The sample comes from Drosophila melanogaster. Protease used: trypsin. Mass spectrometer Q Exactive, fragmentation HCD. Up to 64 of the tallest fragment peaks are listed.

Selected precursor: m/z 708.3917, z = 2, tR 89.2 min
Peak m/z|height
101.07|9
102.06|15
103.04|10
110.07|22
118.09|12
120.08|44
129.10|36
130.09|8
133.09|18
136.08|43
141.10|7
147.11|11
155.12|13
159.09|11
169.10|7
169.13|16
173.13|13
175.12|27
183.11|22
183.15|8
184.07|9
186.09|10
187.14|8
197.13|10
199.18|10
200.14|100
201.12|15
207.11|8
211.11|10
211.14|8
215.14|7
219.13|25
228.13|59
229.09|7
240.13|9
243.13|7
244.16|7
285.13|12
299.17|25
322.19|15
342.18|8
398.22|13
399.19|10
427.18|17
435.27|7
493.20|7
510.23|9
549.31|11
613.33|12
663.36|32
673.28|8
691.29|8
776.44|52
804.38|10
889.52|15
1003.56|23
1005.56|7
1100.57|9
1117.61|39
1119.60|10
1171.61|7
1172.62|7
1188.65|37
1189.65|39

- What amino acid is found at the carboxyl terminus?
  R (arginine).

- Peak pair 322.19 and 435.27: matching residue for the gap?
  The residue matching the gap of 113.08 is leucine or isoleucine (L/I), residue mass 113.08.

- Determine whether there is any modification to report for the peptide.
  No, none to report.

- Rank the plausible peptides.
  NLANNLLNNLFR
Match probability: 0.99

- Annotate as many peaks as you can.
  175.12 y1; 322.19 y2; 435.27 y3; 549.31 y4; 663.36 y5; 776.44 y6; 889.52 y7; 1003.56 y8; 1117.61 y9; 1188.65 y10; 228.13 b2; 299.17 b3; 1171.61 y10-17; 211.11 b2-17; 510.23 b5-17; 200.14 a2; 186.09 int. AN; 229.09 int. NN; 342.18 int. NNL; 120.08 imm(F); 1172.62 y10-17+i; 1189.65 y10+i

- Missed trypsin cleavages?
  There are none.

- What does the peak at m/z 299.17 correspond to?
  The ion observed at m/z 299.17 is b3. It represents the first 3 residues (NLA), charge 1+.

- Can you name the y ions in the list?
  y1, y2, y3, y4, y5, y6, y7, y8, y9 and y10.

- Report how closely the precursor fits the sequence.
  Theoretical m/z 708.3913; mass error +0.5 ppm.